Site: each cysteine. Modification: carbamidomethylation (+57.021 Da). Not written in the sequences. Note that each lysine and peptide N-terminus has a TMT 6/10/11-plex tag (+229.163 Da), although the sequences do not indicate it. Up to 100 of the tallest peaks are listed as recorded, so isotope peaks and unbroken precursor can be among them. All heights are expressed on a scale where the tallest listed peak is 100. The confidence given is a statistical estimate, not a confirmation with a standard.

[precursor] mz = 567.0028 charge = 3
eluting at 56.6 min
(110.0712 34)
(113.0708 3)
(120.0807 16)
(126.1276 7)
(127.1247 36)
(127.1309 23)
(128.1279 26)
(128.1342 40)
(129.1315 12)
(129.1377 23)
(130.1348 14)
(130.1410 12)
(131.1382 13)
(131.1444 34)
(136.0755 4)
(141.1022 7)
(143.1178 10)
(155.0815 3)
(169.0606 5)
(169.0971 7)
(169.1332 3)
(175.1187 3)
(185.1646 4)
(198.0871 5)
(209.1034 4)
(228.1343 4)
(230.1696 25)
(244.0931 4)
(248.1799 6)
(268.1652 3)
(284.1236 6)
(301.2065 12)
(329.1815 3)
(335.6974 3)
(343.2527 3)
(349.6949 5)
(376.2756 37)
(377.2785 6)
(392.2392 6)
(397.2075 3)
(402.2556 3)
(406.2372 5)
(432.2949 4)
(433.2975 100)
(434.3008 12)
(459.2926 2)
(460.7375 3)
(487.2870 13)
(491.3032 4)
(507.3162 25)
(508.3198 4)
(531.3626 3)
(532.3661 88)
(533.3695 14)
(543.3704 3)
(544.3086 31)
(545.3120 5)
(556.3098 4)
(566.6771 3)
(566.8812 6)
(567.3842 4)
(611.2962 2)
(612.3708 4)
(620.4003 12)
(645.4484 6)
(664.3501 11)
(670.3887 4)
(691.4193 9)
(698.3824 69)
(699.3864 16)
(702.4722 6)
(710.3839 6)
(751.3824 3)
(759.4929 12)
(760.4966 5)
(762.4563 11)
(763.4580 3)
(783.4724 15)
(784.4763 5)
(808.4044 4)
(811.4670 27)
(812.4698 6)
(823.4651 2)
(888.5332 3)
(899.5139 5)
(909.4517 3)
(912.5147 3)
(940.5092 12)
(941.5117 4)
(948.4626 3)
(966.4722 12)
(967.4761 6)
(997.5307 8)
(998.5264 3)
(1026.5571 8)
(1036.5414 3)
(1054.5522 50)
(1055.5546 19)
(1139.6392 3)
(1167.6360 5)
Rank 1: AWGPGLEGGIVGK
Match probability: 0.99
Mods: only the fixed ones | Molecular formula: C73[13C]8H129N17[15N]2O20 | Calculated mass: 1697.9870 Da | Precursor mass error: -0.3 ppm | Explained intensity: 75% | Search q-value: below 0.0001
Peak assignments: y2 433.2975, y3 532.3661, b5 698.3824, b9 1054.5522, tag reporter 128.1342, y1 376.2756, tag reporter 127.1247, tag reporter 131.1444, b3 544.3086, b6 811.4670, tag reporter 128.1279, intact tag 230.1696, tag reporter 129.1377, tag reporter 127.1309, b9 isotope 1055.5546, b5 isotope 699.3864, a6 783.4724, y3 isotope 533.3695, tag reporter 130.1348, b2 487.2870, tag reporter 131.1382, tag reporter 129.1315, b7 940.5092, y6 759.4929, y2 isotope 434.3008, b1 301.2065, tag reporter 130.1410, b8 997.5307, a9 1026.5571, tag reporter 126.1276, b6 isotope 812.4698, y4 645.4484, y1 isotope 377.2785, y5 702.4722, y6 isotope 760.4966, b3 isotope 545.3120, a6 isotope 784.4763, b10 1167.6360, b7 isotope 941.5117, a5 670.3887, int(GGI) 228.1343, int(EGG) 244.0931, b8 isotope 998.5264, y7 888.5332, a7 912.5147, a10 1139.6392, b9-H2O 1036.5414, int(GP) 155.0815, int(PGL) 268.1652, int(PGLE) 397.2075, a2 459.2926

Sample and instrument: Sample organism: Mus musculus. Sample conditions: strain: C57BL/6N; sex: male and female mixed in TMT set. Digested with trypsin. MS2 spectra: HCD, acquired on Orbitrap Exploris 240.